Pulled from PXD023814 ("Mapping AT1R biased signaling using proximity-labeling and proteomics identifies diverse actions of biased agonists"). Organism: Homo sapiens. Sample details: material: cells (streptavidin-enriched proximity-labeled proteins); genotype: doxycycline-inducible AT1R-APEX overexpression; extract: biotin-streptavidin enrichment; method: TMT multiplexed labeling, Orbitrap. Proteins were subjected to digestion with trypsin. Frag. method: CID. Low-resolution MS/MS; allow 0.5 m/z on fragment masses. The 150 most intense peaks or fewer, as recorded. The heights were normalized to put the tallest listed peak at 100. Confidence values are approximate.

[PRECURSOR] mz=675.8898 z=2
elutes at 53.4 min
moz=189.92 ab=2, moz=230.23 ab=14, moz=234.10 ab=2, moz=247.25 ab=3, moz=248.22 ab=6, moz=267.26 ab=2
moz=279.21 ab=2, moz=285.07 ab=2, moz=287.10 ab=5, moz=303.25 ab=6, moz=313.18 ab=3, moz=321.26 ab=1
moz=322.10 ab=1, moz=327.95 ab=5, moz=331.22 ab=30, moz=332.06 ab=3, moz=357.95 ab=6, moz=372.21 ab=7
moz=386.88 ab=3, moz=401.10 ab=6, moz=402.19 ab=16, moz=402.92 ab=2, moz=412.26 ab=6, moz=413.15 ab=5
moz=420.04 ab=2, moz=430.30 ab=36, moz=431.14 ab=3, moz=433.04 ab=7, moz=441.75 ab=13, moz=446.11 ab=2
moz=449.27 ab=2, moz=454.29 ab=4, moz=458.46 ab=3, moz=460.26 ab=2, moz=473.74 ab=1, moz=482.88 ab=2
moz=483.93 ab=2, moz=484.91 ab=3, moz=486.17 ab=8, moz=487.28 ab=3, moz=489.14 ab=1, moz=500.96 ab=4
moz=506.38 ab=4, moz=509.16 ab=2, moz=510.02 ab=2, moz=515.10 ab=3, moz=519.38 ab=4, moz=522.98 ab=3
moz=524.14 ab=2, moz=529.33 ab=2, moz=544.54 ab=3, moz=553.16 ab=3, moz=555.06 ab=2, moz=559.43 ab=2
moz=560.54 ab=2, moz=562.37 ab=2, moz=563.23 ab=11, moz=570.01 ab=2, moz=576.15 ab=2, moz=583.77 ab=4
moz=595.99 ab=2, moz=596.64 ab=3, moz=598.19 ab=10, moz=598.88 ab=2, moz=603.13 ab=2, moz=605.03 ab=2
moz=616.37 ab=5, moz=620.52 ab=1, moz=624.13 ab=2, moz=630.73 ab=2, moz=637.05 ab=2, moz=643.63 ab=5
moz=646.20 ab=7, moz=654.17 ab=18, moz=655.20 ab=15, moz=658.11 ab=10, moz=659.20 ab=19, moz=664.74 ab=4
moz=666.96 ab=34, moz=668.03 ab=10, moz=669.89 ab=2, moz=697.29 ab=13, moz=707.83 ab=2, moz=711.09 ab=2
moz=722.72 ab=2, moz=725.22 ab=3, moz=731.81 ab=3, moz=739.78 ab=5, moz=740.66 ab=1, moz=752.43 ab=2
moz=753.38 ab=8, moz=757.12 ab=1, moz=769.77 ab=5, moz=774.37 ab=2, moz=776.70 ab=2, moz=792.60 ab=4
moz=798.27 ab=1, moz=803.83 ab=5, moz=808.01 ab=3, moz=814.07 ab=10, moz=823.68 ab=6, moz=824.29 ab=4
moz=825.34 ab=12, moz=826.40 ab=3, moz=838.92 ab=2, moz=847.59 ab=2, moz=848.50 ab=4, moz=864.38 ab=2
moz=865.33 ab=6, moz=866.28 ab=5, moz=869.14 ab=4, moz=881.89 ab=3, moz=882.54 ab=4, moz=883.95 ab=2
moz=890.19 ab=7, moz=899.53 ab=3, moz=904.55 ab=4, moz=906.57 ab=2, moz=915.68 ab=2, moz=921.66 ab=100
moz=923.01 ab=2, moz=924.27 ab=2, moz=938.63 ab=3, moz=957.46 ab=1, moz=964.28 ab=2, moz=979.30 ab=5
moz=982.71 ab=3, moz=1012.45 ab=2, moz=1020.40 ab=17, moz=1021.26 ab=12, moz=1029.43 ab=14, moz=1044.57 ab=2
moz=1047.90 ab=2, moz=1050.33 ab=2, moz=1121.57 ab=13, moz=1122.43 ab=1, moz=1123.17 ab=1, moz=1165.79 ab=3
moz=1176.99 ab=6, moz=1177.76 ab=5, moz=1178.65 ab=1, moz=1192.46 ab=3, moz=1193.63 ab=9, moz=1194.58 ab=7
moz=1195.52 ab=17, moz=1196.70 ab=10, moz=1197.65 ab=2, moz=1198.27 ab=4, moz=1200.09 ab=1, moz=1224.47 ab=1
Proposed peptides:
* [+229.1629]-TVPAVQGFFR	firm
Modifications: a TMT 6/10/11-plex tag on the N-terminus
Formula: C61[13C]4H100N15[15N]O15
Mass error: -0.6 ppm
Matched intensity: 28%
Bond coverage: 7 of 9
From protein: Serine/threonine-protein kinase mTOR (MTOR, P42345)
Cleavage: one end was not made by the enzyme
Stretches of unproven order: G7-F8, F9-R10
Matched peaks: [(654.17, "y5"), (753.38, "y6 +V"), (824.29, "y7 +A"), (1020.40, "y9 +VP"), (331.22, "b1 +[+229.1629]-T"), (430.30, "b2 +V"), (598.19, "b4 +PA"), (697.29, "b5 +V"), (825.34, "b6 +Q"), (1029.43, "b8 +GF"), (865.33, "b7-NH3"), (1012.45, "b8-NH3"), (402.19, "a2"), (666.96, "parent-H2O²⁺"), (431.14, "b2 M+1"), (826.40, "b6 M+1"), (1021.26, "y9 M+1")]